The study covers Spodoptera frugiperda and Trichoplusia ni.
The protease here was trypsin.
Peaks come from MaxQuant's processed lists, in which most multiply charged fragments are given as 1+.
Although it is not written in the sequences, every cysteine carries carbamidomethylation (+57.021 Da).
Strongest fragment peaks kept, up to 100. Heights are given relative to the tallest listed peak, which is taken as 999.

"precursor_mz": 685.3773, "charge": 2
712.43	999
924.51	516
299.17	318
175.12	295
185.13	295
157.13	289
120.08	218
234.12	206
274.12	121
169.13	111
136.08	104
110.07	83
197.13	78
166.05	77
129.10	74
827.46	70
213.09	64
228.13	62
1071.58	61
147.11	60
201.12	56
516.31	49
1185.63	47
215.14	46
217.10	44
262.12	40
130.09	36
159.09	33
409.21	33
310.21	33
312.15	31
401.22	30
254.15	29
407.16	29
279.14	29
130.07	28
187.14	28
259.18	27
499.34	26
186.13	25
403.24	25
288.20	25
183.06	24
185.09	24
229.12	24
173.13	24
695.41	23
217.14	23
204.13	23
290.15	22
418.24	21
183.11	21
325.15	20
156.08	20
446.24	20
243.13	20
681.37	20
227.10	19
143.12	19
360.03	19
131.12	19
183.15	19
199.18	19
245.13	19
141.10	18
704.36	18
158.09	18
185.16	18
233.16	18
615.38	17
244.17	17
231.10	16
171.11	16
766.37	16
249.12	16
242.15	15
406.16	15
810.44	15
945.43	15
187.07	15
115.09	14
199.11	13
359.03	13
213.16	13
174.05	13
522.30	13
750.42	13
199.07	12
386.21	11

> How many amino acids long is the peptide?
Residues: 12.

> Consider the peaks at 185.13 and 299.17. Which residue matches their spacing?
gap=114.04; residue=asparagine (N); residue mass=114.04

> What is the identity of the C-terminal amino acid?
Arginine, symbol R.

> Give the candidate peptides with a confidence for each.
ALNFPDPVLLDR (high)

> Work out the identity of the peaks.
175.12	y1 +R
290.15	y2 +D
516.31	y4 +LL
615.38	y5 +V
712.43	y6 +P
827.46	y7 +D
924.51	y8 +P
1071.58	y9 +F
1185.63	y10 +N
185.13	b2 +AL
299.17	b3 +N
446.24	b4 +F
158.09	y1-NH3
386.21	y3-NH3
695.41	y6-NH3
810.44	y7-NH3
157.13	a2
418.24	a4
169.13	internal PV-CO
185.09	internal PD-CO
185.16	internal VL-CO
197.13	internal PV
201.12	internal LD-CO
213.09	internal PD
213.16	internal VL
217.14	internal FP-CO
228.13	internal LN
229.12	internal LD
234.12	internal NF-CO
245.13	internal FP
262.12	internal NF
310.21	internal PVL
409.21	internal PDPV
120.08	Imm-F
186.13	b2 isotope

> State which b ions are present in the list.
b2, b3 and b4.